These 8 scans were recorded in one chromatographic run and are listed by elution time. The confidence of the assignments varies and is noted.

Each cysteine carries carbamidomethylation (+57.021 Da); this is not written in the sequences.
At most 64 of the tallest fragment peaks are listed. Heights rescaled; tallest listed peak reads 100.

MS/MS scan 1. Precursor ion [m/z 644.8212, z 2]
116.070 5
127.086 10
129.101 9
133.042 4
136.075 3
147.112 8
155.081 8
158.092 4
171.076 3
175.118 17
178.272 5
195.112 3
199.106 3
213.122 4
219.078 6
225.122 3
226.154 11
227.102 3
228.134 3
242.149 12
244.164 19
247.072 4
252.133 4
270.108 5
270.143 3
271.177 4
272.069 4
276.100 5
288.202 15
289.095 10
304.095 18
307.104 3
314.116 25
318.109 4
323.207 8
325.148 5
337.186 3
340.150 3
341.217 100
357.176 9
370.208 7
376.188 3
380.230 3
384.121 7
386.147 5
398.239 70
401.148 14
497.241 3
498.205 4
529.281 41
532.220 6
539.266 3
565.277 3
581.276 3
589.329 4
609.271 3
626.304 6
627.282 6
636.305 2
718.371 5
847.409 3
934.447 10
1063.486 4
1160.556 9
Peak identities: {"y1-NH3": 158.092, "y1": 175.118, "b2": 226.154, "b3-H2O": 337.186, "y5": 589.329, "parent-NH3^2": 636.305, "y6": 718.371, "y7": 847.409, "y8": 934.447, "y9": 1063.486}
Best hit: KPESEELTAER
How sure: 0.90
Explained intensity: 11% | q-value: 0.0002 | Stretches of unproven order: K1-P2, L7-E10

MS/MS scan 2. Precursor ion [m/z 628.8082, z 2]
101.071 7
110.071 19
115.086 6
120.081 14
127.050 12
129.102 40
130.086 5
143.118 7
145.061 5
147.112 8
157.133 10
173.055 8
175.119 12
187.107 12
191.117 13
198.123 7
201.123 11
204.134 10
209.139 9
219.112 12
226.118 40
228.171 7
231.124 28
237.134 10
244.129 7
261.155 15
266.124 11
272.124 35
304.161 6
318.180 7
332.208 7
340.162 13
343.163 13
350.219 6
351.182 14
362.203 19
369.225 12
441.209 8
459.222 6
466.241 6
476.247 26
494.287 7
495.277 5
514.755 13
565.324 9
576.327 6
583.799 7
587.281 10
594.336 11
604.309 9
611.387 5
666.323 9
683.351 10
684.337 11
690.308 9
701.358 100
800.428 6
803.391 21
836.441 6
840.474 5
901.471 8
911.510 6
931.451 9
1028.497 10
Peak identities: {"imm Q": 101.071, "y1": 175.119, "a2": 201.123, "y2": 304.161, "y8^2": 514.755, "y5": 690.308, "y6": 803.391, "y7": 931.451, "y8": 1028.497}
Best hit: VEPQLQEEER
How sure: 0.90
Explained intensity: 12% | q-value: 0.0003 | Stretches of unproven order: V1-E2, Q6-E8

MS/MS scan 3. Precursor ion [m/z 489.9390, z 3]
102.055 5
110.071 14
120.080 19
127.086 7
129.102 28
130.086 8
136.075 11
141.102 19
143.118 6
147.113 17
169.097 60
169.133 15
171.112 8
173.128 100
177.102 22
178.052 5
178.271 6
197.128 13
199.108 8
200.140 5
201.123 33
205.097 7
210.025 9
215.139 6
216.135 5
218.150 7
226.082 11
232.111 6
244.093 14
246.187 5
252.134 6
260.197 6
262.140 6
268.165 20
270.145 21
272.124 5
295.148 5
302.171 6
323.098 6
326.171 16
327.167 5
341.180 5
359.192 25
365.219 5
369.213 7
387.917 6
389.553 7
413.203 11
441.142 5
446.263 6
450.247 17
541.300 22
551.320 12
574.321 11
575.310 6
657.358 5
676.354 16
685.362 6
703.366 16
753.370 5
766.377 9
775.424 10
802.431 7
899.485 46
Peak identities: {"imm E": 102.055, "y1-H2O": 129.102, "y1-NH3": 130.086, "y1": 147.113, "a2": 173.128, "b2": 201.123, "internal TPA-H2O": 252.134, "y2": 262.140, "internal PAV": 268.165, "internal TPA": 270.145, "b3": 302.171, "internal PVE": 326.171, "y3-H2O": 341.180, "y3": 359.192, "internal PAVP": 365.219, "internal TPAV": 369.213, "y11^3": 389.553, "internal PVES": 413.203, "y8^2": 450.247, "internal PVESK": 541.300, "b6-H2O": 551.320, "y5": 574.321, "y11-NH3^2": 575.310, "y6-H2O": 685.362, "y6": 703.366, "y7": 802.431, "y8": 899.485}
Best hit: SLTPAVPVESKPDK
How sure: 0.99
Explained intensity: 55% | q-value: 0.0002 | Stretches of unproven order: S1-L2, P4-V6, S10-K11

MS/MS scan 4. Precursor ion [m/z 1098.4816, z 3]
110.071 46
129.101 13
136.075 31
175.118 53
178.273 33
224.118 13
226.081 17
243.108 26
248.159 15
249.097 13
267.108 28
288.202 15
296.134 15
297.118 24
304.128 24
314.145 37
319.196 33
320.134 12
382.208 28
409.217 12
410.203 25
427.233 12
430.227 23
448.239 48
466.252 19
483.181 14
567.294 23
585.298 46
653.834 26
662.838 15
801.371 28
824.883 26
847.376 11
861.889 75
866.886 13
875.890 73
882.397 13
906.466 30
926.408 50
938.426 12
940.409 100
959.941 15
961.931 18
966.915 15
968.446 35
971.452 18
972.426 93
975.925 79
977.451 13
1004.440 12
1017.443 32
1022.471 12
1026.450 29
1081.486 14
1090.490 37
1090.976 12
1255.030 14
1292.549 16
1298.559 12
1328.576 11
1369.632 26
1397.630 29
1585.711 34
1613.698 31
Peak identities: {"imm H": 110.071, "y1": 175.118, "b2-NH3": 226.081, "b2": 243.108, "b3-H2O": 296.134, "b3-NH3": 297.118, "b3": 314.145, "b4-H2O": 409.217, "b4-NH3": 410.203, "b4": 427.233, "y4-H2O": 448.239, "y4": 466.252, "y5": 567.294, "y11-H3PO4^2": 653.834, "y18-H3PO4^2": 968.446, "y18^2": 1017.443, "y9-H3PO4": 1022.471, "y20-H3PO4^2": 1090.490, "y23-H3PO4^2": 1255.030, "y24-H3PO4^2": 1328.576}
Best hit: QNALLFAEEEDGEAGAEDKRS(ph)QEETPGHR
How sure: 0.70
Also possible: QNALLFAEEEDGEAGAEDKRSQEET(ph)PGHR (0.05)
Same sequence; the site is what is uncertain.

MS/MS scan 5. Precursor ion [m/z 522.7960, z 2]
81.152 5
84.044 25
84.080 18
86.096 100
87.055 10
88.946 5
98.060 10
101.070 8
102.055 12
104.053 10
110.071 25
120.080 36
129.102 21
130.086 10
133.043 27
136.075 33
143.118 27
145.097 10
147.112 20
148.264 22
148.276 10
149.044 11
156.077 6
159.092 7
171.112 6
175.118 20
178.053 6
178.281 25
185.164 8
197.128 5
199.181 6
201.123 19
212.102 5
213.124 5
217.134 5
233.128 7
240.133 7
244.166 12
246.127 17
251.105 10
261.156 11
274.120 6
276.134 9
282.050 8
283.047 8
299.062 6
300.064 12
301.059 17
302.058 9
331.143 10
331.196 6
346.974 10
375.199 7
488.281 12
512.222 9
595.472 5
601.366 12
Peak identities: {"imm K-NH3": 84.080, "imm L/I": 86.096, "imm N": 87.055, "y1-H2O": 129.102, "y1-NH3": 130.086, "imm C(cam)": 133.043, "a2": 143.118, "y1": 147.112, "b2": 171.112, "y2": 261.156, "b3": 331.143, "y3": 375.199, "y4": 488.281, "y5": 601.366}
Best hit: GLCIIINNK
How sure: 0.95
Explained intensity: 37% | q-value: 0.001 | Stretches of unproven order: G1-L2

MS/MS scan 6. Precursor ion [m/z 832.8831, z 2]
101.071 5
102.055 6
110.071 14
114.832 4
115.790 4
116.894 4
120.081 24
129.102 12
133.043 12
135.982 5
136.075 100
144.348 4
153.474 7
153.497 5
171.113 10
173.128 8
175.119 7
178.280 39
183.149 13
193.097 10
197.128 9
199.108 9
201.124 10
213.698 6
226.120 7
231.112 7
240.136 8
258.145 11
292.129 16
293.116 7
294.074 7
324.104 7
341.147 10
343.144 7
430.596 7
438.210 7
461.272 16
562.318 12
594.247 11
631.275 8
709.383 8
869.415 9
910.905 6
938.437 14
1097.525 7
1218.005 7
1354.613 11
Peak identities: {"a2": 101.071, "imm E": 102.055, "imm F": 120.081, "y1-H2O": 129.102, "imm C(cam)": 133.043, "imm Y": 136.075, "y2-NH3": 258.145, "b3": 292.129, "y4": 461.272, "y5": 562.318, "y6": 709.383, "y7": 869.415, "y9": 1097.525}
Best hit: AGYEFDICFTSVQK
How sure: 0.90
Explained intensity: 44% | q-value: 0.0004 | Stretches of unproven order: A1-Y3, E4-F5, D6-I7, S11-K14

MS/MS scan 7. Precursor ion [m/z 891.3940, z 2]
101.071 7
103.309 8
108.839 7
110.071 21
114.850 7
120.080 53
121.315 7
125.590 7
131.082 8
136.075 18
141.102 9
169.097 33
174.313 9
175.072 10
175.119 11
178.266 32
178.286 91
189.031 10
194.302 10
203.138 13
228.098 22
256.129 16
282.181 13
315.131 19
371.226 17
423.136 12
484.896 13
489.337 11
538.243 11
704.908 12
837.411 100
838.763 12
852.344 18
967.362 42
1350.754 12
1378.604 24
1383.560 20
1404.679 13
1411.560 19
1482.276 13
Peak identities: {"imm F": 120.080, "b2": 175.072, "y2": 203.138, "b3-H2O": 228.098, "internal SAP": 256.129, "internal PAL": 282.181, "b4-H2O": 315.131, "y4": 371.226, "b9": 852.344, "b10": 967.362, "y13": 1378.604, "a14": 1383.560, "b14": 1411.560}
Best hit: SSASAPDVDDPEAFPALA with a sodium ion in place of a proton (+21.982 Da) (unlocalised)
How sure: 0.40

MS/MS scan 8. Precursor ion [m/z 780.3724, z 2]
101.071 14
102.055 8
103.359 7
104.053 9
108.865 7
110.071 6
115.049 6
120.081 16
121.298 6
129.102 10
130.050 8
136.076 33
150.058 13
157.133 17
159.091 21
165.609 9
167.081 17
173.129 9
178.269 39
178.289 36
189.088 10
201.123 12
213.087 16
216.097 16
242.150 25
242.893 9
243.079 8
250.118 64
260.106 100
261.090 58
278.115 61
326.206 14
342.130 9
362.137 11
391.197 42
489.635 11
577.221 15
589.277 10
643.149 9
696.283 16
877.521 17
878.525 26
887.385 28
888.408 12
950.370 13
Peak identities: {"imm Q": 101.071, "imm E": 102.055, "imm M": 104.053, "imm Y": 136.076, "y1": 150.058, "internal IS-CO": 173.129, "internal IS": 201.123, "internal SQ": 216.097, "internal IQ": 242.150, "a2": 250.118, "b2-H2O": 260.106, "b2-NH3": 261.090, "b2": 278.115, "b3": 391.197}
Best hit: NYISQYSEIAIQM
How sure: 0.40

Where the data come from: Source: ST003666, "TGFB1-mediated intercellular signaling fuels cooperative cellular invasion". Organism(s): Homo sapiens. Sample conditions: material: conditioned medium; strain: leader subpopulation. The sample was digested using trypsin. Acquired on Thermo Orbitrap Fusion Lumos Tribrid with HCD.